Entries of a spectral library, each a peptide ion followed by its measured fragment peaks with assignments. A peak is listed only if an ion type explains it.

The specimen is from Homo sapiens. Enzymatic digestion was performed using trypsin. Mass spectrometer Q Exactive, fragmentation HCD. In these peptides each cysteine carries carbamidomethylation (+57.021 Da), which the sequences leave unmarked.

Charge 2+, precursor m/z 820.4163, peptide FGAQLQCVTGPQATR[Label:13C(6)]
101.07	38	immonium Q
120.08	31	immonium F
133.04	21	immonium C(cam)
181.14	17	y1+
200.10	27	int(AQ)
205.10	33	b2+
242.15	45	int(QL)
257.13	17	int(GAQ)
276.14	30	b3+
370.21	17	int(QLQ)
404.19	31	b4+
517.28	20	b5+
578.34	25	y5+
635.36	64	y6+
736.41	85	y7+
835.48	32	y8+
995.51	100	y9+
1106.53	18	y10-NH3+
1123.57	94	y10+
1236.65	60	y11+
Confidence in the match: 90%